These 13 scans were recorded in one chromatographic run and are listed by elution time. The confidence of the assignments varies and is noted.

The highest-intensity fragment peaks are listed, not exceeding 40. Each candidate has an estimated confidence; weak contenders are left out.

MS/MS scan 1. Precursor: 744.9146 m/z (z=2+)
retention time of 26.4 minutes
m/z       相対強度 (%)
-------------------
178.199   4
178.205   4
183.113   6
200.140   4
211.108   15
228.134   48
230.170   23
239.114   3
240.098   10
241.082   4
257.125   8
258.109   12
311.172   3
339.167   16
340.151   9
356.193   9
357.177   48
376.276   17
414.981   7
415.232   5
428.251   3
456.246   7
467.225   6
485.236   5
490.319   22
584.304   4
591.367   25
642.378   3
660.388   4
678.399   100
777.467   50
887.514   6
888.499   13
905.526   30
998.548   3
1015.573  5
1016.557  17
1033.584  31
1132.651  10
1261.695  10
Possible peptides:
1) VQEVQQVSTNK[TMT6plex] 99%
Modifications: a TMT 6/10/11-plex tag on K11
Cleavages seen: 9 of 10
Source protein: Fatty acid synthase (Fasn, P19096)
Assigned peaks:
y4	678.399
y5	777.467
b3	357.177
b2	228.134
y7	1033.584
y6	905.526
y3	591.367
intact tag	230.170
y2	490.319
y1	376.276
y7-NH3	1016.557
b3-H2O	339.167
b2-NH3	211.108
y6-NH3	888.499
int(QE)	258.109
y8	1132.651
int(QE-H2O)	240.098
y9	1261.695
int(VQQ)	356.193
b3-NH3	340.151
int(QQ)	257.125
b4	456.246
y6-H2O	887.514
y7-H2O	1015.573
int(QEVQ)	485.236
a2	200.140
y4-H2O	660.388
b5	584.304
a4	428.251

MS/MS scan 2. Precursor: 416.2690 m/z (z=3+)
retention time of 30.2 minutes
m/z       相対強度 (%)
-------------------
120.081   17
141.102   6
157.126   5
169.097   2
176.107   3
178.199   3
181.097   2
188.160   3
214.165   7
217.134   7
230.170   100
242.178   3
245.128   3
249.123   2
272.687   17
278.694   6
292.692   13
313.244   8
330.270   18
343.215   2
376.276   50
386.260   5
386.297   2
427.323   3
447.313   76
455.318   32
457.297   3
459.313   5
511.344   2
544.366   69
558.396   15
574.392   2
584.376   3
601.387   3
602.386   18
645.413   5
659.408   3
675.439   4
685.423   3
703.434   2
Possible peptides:
1) K[TMT6plex]PFTPAK[TMT6plex] 80%
2) another sequence or form 20%
Assigned peaks:
intact tag	230.170
y2	447.313
y3	544.366
y1	376.276
b2	455.318
b3	602.386
a1	330.270
y3(2+)	272.687
imm. F	120.081
b3-H2O(2+)	292.692
int(PF-CO)	217.134
int(PA-CO)	141.102
y4	645.413
a4	675.439
int(PF)	245.128
b3-H2O	584.376
a2	427.323
b4-H2O	685.423
int(PA)	169.097
int(FT)	249.123
b4-H2O(2+)	343.215
a3	574.392
b4	703.434

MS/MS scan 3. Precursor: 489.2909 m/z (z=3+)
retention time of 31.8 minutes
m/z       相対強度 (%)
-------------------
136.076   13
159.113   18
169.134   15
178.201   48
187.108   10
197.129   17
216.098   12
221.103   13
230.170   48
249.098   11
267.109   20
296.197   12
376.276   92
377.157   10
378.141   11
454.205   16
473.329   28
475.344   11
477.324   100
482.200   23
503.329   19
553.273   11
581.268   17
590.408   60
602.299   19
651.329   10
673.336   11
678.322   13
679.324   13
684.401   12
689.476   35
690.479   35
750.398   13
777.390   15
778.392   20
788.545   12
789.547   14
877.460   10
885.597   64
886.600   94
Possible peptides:
1) VSQEHPVVLTK[TMT6plex] 99%
Modifications: a TMT 6/10/11-plex tag on K11
Cleavages seen: 7 of 10
Source protein: Carbamoyl-phosphate synthase [ammonia], mitochondrial (Cps1, Q8C196)
Assigned peaks:
y2	477.324
y1	376.276
y6	885.597
y3	590.408
intact tag	230.170
y4	689.476
int(SQEH)	482.200
int(EH)	267.109
a2	159.113
b5	581.268
int(PV)	197.129
int(PV-CO)	169.134
b7	777.390
b6	678.322
int(PVV)	296.197
y5	788.545
int(SQ)	216.098
int(EH-H2O)	249.098
a5	553.273
b2	187.108

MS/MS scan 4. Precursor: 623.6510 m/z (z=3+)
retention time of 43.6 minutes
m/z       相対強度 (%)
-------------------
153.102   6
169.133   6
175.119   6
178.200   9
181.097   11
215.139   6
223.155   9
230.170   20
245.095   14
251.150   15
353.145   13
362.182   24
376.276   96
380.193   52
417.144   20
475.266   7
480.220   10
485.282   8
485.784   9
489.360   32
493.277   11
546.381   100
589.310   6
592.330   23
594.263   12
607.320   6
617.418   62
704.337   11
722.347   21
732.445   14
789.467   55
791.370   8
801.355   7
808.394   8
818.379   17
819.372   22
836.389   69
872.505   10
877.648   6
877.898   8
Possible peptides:
1) ELHLNDNPM[Oxidation]GDAGLK[TMT6plex] 95%
Modifications: oxidation on M9 and a TMT 6/10/11-plex tag on K15
Cleavages seen: 11 of 14
Source protein: Ribonuclease inhibitor (Rnh1, Q91VI7)
Assigned peaks:
y3	546.381
y1	376.276
b7	836.389
y4	617.418
y6	789.467
b3	380.193
y2	489.360
b3-H2O	362.182
b6	722.347
intact tag	230.170
int(PM[Oxidation]GD)	417.144
b7-H2O	818.379
int(LH)	251.150
int(PM[Oxidation])	245.095
y5	732.445
b6-H2O	704.337
b4	493.277
y7-CH4SO	872.505
int(HLND)	480.220
int(LH-CO)	223.155
a7	808.394
b4-H2O	475.266
b5	607.320
b5-H2O	589.310
a2	215.139

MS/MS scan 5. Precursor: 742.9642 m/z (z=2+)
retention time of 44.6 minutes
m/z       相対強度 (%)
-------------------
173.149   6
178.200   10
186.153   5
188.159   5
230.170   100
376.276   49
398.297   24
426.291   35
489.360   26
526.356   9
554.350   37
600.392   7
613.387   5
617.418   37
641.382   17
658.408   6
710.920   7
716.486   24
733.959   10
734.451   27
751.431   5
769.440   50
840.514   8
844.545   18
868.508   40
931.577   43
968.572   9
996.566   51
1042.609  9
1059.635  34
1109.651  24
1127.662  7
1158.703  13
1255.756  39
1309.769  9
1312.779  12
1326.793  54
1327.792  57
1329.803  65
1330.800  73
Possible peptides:
1) [TMT6plex]-PVQSQVQLK[TMT6plex] 99%
Modifications: a TMT 6/10/11-plex tag on the N-terminus and a TMT 6/10/11-plex tag on K9
Cleavages seen: 8 of 8
Source protein: Ornithine transcarbamylase, mitochondrial (Otc, P11725)
Assigned peaks:
intact tag	230.170
b7	996.566
b5	769.440
y1	376.276
y6	931.577
b6	868.508
b3	554.350
y3	617.418
b2	426.291
y7	1059.635
precursor-NH3(2+)	734.451
y2	489.360
a2	398.297
y4	716.486
b8	1109.651
y5	844.545
b4	641.382
y8	1158.703
precursor-H2O(2+)	733.959
a3	526.356
a7	968.572
y7-NH3	1042.609
a6	840.514
y3-NH3	600.392
a4	613.387
b5-H2O	751.431

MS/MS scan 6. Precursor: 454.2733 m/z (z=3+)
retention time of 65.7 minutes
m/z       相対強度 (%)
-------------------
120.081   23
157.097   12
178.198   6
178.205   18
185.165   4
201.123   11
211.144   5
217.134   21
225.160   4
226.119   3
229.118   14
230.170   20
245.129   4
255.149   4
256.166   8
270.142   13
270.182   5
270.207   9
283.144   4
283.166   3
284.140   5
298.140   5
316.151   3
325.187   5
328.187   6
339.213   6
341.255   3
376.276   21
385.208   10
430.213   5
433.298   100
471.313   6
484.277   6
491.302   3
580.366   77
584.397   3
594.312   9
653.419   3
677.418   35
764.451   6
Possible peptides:
1) VGVIDLSPFGK[TMT6plex] 99%
Modifications: a TMT 6/10/11-plex tag on K11
Cleavages seen: 8 of 10
Source protein: Dimethylglycine dehydrogenase, mitochondrial (Dmgdh, Q9DBT9)
Assigned peaks:
y2	433.298
y3	580.366
y4	677.418
imm. F	120.081
int(PF-CO)	217.134
y1	376.276
intact tag	230.170
int(ID)	229.118
b2	157.097
int(LS)	201.123
int(GVID)	385.208
b3	256.166
y5	764.451
int(VID)	328.187
b5	484.277
y4(2+)	339.213
int(DLS-H2O)	298.140
int(GVI)	270.182
int(PF)	245.129
int(DLS)	316.151

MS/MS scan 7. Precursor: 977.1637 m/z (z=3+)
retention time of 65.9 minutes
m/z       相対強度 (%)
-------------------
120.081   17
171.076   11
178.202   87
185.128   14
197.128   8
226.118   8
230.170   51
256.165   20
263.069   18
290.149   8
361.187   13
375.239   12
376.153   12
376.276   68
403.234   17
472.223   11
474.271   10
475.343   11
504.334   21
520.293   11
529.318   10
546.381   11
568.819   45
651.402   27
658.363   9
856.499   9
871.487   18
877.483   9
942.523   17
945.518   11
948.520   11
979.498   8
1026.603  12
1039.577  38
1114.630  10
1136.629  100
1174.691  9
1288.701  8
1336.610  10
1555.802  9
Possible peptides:
1) IAAFIAESM[Oxidation]QSC[Carbamidomethyl]GGQIIPPAGYFQK[TMT6plex] 90%
Modifications: oxidation on M9, carbamidomethylation on C12 and a TMT 6/10/11-plex tag on K25
Cleavages seen: 10 of 24
Source protein: Ethanolamine-phosphate phospho-lyase (Etnppl, Q8BWU8)
Assigned peaks:
y8	1136.629
y1	376.276
intact tag	230.170
y8(2+)	568.819
y7	1039.577
y3	651.402
y2	504.334
b3	256.165
y5	871.487
b4	403.234
imm. F	120.081
y6	942.523
b2	185.128
a4	375.239
y7(2+)	520.293
int(PAG)	226.118
int(AAF)	290.149

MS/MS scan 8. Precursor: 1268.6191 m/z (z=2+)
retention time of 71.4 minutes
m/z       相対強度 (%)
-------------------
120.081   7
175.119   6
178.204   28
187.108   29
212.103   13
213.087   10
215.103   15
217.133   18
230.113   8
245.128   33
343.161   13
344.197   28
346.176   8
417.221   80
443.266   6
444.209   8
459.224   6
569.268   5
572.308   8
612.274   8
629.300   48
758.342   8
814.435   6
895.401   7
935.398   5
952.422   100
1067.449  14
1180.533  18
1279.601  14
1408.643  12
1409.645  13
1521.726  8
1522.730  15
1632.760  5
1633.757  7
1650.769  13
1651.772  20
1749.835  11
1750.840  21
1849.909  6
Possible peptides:
1) DVQTPFVVELEVLDGHEPDGGQR 99%
Modifications: none
Cleavages seen: 16 of 22
Assigned peaks:
y9	952.422
y4	417.221
y6	629.300
int(PF)	245.128
a2	187.108
int(PFV)	344.197
y16+i	1750.840
y15+i	1651.772
y11	1180.533
int(PF-CO)	217.133
b2	215.103
y12	1279.601
y10	1067.449
y13+i	1409.645
b3	343.161
y15	1650.769
int(QT-H2O)	212.103
y13	1408.643
y16	1749.835
int(PD)	213.087
int(QT)	230.113
y14	1521.726
y7	758.342
y6-NH3	612.274
int(PFVVE)	572.308
int(TPF)	346.176
b4	444.209
y8	895.401
y15-NH3	1633.757
imm. F	120.081
int(PFVV)	443.266
y1	175.119
y9-NH3	935.398
y15-H2O	1632.760

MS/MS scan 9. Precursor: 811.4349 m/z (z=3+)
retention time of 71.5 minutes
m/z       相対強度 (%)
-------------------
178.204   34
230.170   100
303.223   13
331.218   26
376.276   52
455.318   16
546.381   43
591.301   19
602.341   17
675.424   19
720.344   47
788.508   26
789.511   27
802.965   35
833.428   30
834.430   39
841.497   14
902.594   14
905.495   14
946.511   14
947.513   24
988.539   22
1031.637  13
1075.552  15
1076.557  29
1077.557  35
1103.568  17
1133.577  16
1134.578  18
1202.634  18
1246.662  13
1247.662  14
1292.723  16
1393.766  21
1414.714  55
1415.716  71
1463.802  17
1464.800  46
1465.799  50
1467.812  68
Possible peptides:
1) K[TMT6plex]PTTTM[Oxidation]IPDVDC[Carbamidomethyl]LLWAIGR 80%
2) [TMT6plex]-KPTTTM[Oxidation]IPDVDC[Carbamidomethyl]LLWAIGR 10%
Positional isomers that this scan does not fully resolve.
Source protein: Glutathione reductase, mitochondrial (Gsr, P47791)
Assigned peaks, assuming the first:
intact tag	230.170
y12+i	1415.716
y12	1414.714
y8	988.539
y10	1202.634
y5	602.341
y9	1103.568
b2	455.318
b6	905.495
b6-CH4SO	841.497

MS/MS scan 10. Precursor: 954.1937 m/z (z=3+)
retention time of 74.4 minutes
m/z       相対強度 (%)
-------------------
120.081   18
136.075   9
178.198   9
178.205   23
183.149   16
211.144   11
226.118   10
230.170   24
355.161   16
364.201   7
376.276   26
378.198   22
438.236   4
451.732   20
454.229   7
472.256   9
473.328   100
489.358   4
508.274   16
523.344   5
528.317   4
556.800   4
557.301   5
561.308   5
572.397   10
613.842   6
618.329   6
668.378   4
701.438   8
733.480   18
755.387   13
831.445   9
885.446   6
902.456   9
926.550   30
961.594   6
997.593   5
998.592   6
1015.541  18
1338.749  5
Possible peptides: unassigned

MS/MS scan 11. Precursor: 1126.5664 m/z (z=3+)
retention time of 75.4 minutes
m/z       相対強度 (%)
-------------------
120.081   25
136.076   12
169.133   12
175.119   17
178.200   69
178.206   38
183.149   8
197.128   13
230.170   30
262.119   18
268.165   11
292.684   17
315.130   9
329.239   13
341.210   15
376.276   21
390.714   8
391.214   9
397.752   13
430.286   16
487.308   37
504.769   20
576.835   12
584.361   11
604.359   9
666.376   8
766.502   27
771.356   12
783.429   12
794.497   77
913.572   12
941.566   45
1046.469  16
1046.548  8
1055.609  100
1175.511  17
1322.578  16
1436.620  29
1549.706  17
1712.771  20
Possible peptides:
1) [TMT6plex]-VTGPPIFNPVANEVYLNFESSTHC[Carbamidomethyl]LADR with an M+1 precursor 99%
Modifications: a TMT 6/10/11-plex tag on the N-terminus and carbamidomethylation on C24
Cleavages seen: 15 of 27
Source protein: Cation-independent mannose-6-phosphate receptor (Igf2r, Q07113)
Assigned peaks:
b8	1055.609
b6	794.497
b7	941.566
b3	487.308
intact tag	230.170
y12	1436.620
a6	766.502
imm. F	120.081
y14	1712.771
int(FN)	262.119
y13	1549.706
y1	175.119
y10	1175.511
y9	1046.469
b2	430.286
y11	1322.578
int(PV)	197.128
b1	329.239
int(PV-CO)	169.133
y6	771.356
a7	913.572
imm. Y	136.076
b4	584.361
int(PVA)	268.165
int(ANE)	315.130

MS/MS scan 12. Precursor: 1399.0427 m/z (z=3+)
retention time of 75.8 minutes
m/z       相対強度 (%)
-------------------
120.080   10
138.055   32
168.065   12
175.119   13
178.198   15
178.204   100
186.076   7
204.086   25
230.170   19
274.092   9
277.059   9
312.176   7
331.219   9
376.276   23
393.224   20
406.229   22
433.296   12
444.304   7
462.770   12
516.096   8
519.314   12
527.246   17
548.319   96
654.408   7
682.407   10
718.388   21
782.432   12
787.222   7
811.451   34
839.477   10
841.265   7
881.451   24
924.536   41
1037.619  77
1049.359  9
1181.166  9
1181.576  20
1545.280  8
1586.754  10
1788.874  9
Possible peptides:
1) [TMT6plex]-TITHELLPSINDIAAIGPESFYATNDHYFADPYLR with an M+1 precursor 90%
Modifications: a TMT 6/10/11-plex tag on the N-terminus
Cleavages seen: 11 of 34
Source protein: Serum paraoxonase/arylesterase 1 (Pon1, P52430)
Assigned peaks:
y4	548.319
b7	1037.619
b6	924.536
b5	811.451
y7	881.451
b5(2+)	406.229
y9	1181.576
intact tag	230.170
int(PSIND)	527.246
y1	175.119
b7(2+)	519.314
b6(2+)	462.770
b12(2+)	782.432
b4	682.407
imm. F	120.080
b1	331.219
b2	444.304

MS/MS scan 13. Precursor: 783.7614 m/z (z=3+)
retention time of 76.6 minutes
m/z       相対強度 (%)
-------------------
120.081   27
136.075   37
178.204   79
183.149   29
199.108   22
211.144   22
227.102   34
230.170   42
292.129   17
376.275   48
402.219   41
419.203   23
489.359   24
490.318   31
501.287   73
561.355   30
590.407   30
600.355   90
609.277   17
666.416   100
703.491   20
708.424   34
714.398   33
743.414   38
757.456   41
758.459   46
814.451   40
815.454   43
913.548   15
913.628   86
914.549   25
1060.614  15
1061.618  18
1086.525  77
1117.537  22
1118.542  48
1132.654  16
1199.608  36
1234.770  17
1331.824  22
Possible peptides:
1) M[Oxidation]LQEDELRDAVLLVFANK[TMT6plex] 85%
2) another sequence or form 15%
Modifications: oxidation on M1 and a TMT 6/10/11-plex tag on K18
Cleavages seen: 5 of 17
Source protein: ADP-ribosylation factor 5 (Arf5, P84084)
Assigned peaks:
y1	376.275
intact tag	230.170
y4	708.424
y2	490.318
y3	561.355
imm. F	120.081
b10(2+)	609.277

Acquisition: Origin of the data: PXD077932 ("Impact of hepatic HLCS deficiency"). The sample comes from Mus musculus. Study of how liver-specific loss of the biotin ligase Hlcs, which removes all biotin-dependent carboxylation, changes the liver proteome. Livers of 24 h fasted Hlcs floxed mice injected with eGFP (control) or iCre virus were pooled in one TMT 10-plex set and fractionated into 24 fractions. Proteins were cut into peptides with trypsin. MS2 spectra: HCD, acquired on Orbitrap Fusion Lumos.